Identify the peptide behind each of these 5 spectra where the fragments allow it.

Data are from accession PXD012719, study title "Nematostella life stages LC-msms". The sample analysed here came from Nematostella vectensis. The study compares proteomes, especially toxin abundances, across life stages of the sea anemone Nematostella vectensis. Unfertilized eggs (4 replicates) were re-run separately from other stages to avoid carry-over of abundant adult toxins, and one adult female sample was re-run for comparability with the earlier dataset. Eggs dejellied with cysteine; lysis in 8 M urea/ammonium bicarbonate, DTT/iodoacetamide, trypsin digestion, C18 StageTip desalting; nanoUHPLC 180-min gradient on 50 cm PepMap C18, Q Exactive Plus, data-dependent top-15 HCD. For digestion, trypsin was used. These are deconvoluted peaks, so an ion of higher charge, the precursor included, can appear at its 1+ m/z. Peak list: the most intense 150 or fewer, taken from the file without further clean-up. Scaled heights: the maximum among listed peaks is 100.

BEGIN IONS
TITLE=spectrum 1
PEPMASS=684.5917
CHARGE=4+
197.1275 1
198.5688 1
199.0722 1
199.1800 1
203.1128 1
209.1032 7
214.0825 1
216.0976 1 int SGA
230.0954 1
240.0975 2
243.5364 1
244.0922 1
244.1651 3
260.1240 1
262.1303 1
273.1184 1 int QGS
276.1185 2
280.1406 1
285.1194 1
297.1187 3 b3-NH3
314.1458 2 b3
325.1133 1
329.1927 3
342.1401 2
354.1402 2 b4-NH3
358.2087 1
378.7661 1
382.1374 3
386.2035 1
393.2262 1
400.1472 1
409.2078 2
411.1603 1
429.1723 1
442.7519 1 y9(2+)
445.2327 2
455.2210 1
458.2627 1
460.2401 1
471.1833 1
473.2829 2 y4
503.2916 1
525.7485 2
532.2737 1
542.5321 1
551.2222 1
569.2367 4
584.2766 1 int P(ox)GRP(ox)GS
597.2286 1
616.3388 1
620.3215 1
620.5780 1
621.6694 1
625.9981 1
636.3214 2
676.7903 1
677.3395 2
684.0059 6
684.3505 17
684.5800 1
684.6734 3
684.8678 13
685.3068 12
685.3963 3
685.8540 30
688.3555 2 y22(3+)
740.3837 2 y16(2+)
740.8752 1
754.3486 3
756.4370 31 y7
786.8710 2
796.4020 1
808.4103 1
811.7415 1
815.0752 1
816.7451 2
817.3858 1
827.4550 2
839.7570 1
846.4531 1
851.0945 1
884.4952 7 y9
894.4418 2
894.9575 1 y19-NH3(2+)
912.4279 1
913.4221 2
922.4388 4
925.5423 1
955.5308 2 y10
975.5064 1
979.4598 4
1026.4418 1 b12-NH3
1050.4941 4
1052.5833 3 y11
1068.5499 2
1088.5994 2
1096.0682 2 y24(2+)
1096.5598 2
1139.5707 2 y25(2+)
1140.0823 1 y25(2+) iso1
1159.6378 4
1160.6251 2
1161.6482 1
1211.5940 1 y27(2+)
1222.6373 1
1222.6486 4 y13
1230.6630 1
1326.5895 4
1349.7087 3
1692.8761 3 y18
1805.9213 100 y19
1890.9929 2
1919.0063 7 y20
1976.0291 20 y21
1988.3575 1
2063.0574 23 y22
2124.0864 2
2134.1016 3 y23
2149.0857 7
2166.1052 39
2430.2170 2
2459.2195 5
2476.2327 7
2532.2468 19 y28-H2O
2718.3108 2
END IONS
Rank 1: GQQGSSGASGLP(ox)GRP(ox)GSP(ox)GPAGAP(ox)GLKGP(ox)R (prob. 75%); alternatively another sequence or form (prob. 25%)

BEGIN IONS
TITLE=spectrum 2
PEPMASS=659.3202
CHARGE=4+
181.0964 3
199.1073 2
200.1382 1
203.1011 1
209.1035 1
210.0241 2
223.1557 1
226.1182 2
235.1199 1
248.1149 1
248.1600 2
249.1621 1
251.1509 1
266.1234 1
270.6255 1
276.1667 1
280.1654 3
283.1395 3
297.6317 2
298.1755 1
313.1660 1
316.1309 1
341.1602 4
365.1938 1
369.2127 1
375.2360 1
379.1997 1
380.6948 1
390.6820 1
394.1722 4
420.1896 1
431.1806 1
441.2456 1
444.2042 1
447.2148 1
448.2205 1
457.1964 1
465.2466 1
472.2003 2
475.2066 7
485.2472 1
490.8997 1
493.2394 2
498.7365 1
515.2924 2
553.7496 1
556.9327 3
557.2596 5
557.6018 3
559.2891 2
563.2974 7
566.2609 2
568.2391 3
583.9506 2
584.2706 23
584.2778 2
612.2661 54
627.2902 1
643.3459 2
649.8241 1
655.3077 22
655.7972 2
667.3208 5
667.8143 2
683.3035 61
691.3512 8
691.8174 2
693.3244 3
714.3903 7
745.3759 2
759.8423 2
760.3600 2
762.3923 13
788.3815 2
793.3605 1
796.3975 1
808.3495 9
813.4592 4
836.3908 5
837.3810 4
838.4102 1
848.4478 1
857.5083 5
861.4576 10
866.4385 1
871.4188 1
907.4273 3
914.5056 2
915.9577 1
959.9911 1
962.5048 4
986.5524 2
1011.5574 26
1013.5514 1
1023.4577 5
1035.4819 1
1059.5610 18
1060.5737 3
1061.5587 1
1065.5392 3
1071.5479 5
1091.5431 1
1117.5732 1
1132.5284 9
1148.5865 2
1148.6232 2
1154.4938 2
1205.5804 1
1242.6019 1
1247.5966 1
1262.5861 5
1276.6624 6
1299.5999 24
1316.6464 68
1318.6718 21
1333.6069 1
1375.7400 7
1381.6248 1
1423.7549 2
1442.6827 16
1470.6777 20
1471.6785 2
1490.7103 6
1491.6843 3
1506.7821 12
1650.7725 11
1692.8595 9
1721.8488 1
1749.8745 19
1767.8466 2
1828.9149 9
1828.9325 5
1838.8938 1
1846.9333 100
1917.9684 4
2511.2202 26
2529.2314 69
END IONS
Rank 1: no confident match

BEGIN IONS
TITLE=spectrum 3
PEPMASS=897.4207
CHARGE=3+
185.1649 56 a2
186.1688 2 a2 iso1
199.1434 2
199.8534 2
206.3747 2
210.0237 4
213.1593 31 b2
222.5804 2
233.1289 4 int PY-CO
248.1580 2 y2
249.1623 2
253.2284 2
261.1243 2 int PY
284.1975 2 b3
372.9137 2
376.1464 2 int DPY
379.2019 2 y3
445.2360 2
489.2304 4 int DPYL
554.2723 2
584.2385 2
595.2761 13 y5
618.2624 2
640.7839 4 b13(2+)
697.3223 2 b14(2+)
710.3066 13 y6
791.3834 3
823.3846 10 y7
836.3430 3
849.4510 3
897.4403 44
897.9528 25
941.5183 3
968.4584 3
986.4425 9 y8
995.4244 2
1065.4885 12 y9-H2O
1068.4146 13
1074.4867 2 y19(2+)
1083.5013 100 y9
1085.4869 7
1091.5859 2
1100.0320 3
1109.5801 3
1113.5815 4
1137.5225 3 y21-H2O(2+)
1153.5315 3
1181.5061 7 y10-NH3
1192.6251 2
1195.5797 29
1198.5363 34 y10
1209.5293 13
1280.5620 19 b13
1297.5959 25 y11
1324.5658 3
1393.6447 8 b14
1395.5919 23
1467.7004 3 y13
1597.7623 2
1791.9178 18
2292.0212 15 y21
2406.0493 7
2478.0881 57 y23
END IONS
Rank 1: LVADGSPH(cam)C(cam)GTAGIVDPYLDSEMTK (prob. 70%); alternatively another sequence or form (prob. 30%)

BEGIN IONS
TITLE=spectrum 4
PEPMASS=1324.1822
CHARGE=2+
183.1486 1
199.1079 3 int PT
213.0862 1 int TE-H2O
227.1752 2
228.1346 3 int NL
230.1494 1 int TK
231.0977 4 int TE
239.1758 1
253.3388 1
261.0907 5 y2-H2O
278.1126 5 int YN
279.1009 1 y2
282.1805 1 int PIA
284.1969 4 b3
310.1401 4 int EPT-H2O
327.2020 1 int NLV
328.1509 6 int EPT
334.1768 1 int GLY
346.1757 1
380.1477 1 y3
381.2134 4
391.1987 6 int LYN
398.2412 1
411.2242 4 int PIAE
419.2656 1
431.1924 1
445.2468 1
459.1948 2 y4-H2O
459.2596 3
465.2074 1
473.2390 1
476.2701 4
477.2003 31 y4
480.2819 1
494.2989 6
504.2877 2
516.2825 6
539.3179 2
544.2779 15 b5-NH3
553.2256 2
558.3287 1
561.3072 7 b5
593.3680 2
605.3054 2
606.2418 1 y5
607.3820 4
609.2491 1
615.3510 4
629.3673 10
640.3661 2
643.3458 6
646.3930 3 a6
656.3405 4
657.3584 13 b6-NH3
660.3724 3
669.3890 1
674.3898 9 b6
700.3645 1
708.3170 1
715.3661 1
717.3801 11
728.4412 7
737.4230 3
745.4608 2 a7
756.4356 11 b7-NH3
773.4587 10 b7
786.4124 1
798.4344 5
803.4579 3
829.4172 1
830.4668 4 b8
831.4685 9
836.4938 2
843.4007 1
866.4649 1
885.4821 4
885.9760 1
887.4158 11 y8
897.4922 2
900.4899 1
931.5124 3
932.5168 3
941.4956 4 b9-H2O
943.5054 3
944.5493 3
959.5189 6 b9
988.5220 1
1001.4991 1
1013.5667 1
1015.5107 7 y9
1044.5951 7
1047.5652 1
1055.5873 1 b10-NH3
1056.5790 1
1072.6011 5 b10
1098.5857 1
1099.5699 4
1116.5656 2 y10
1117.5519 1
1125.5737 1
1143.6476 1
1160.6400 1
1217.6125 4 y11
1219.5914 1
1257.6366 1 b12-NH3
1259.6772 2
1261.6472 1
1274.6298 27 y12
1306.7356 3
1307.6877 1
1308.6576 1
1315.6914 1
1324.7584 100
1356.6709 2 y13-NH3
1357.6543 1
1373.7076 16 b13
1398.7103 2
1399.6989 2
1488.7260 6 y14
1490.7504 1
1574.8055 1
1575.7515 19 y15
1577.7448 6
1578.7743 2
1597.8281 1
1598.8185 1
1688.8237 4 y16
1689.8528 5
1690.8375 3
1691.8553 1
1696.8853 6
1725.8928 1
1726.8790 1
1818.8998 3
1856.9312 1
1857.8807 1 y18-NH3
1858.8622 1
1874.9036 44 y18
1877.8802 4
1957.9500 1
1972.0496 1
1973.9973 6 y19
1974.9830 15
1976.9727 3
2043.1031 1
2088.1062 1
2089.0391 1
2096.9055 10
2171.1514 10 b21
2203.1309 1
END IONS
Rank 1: LGLYNLVGEISDVGTTKPIAEPTEM (prob. 98%)
PTMs: none
Order not shown by the fragments: L1-L3, Y4-N5, D12-V13, P18-A20, E24-M25

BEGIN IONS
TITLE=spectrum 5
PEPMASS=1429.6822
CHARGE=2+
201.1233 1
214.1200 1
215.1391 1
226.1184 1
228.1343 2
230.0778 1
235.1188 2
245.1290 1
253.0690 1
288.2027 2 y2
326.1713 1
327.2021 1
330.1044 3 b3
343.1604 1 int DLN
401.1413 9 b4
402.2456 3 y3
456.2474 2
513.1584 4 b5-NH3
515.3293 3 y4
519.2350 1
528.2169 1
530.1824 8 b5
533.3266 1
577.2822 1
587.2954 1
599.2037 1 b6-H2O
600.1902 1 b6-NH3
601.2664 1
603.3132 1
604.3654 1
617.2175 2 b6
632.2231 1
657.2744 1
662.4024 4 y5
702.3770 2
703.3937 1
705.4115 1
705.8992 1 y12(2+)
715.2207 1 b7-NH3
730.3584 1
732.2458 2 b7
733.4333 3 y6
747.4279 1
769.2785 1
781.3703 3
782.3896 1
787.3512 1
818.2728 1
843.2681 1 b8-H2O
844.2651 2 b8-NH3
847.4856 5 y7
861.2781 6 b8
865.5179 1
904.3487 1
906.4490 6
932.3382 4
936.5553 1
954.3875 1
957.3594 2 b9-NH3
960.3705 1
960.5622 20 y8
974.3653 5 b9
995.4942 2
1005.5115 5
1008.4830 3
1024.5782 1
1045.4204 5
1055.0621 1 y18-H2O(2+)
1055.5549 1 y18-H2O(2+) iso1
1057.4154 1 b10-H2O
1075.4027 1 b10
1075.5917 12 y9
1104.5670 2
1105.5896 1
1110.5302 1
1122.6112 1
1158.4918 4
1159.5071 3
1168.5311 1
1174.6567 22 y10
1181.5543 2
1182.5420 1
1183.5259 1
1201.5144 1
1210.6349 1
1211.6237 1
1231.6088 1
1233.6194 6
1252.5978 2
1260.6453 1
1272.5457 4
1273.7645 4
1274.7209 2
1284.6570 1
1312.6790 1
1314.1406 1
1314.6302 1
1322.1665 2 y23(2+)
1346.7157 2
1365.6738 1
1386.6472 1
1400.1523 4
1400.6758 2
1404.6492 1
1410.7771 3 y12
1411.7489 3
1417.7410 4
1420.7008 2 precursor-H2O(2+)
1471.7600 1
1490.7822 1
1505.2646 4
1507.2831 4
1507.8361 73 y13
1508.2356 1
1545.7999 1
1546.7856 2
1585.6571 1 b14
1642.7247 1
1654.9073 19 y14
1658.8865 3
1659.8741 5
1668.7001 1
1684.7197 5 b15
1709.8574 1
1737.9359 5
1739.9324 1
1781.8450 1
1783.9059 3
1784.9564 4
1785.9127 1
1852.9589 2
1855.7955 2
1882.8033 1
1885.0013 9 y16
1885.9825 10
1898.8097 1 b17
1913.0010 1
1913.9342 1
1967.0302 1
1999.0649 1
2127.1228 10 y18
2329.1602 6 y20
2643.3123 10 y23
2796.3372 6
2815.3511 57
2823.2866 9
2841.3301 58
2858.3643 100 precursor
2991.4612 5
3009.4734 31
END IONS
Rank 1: (carb)-GDNAESDEITEFPHVVDLNAFLNIR (prob. 80%); alternatively another sequence or form (prob. 20%)